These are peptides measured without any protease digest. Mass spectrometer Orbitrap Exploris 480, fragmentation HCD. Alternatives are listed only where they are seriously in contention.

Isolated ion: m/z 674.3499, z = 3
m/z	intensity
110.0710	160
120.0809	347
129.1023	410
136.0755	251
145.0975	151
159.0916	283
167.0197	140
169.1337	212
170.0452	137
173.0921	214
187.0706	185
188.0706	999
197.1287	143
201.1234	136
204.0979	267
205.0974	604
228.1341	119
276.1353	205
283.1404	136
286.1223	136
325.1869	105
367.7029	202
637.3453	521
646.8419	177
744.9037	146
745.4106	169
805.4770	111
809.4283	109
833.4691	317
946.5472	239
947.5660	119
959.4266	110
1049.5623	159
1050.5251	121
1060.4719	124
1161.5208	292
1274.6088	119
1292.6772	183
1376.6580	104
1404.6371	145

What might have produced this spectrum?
{"YRGIFPVLCKDPVQEAW": 0.98}

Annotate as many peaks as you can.
imm. F = 120.0809, imm. Y = 136.0755, imm. W = 159.0916, internal PV-CO = 169.1337, internal PV = 197.1287, y1 = 205.0974, internal VQ = 228.1341, y2 = 276.1353, internal PVQ = 325.1869, b6++ = 367.7029, b5 = 637.3453, b11++ = 646.8419, b13++ = 744.9037, b13++ 13C = 745.4106, a7 = 805.4770, b7 = 833.4691, b8 = 946.5472, b9 = 1049.5623, b11 = 1292.6772

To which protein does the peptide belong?
Pyruvate kinase PKM (PKM, P14618, Homo sapiens), residues 466 to 482.

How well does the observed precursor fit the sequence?
The theoretical m/z is 674.3486, which gives an error of +1.9 ppm.

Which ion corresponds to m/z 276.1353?
The m/z 276.1353 peak is y2, meaning the last 2 residues (AW), charge 1+.

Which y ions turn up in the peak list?
y1 and y2.